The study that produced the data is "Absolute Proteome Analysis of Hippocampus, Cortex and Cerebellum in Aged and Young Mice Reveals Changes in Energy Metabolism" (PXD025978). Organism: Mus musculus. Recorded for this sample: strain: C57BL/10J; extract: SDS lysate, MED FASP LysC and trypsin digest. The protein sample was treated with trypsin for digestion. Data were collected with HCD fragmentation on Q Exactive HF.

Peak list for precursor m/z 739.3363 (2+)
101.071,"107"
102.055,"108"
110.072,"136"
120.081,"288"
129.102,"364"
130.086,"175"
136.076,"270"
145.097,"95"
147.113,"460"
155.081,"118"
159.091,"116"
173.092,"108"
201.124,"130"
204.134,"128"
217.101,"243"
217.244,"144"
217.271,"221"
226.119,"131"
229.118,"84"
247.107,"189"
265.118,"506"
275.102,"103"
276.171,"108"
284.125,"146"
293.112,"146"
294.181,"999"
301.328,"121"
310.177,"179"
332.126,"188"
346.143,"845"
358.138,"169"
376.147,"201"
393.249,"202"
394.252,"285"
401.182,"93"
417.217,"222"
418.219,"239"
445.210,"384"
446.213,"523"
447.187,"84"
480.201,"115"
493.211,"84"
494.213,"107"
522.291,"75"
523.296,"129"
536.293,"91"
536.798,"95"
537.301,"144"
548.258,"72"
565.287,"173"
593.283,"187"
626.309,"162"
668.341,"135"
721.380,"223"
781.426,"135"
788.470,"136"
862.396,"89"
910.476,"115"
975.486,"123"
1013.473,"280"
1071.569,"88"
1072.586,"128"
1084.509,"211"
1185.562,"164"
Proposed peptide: EYTACELMNIYK - high, 99%
PTMs: none | Monoisotopic mass: 1476.6629 Da | Precursor error: -3.3 ppm | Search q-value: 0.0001 | Protein's organism: Mus musculus | Residues whose order the peaks leave open: E1-Y2, N9-I10
Assignments: 102.055 a(1); 129.102 y(1)-H2O; 130.086 y(1)-NH3; 136.076 immonium Y; 147.113 y(1); 265.118 a(2); 275.102 b(2)-H2O; 293.112 b(2); 310.177 y(2); 346.143 internal CEL; 376.147 b(3)-H2O; 447.187 b(4)-H2O; 537.301 y(4); 593.283 y(10)++; 668.341 y(5); 781.426 y(6); 910.476 y(7); 1013.473 y(8); 1084.509 y(9); 1185.562 y(10)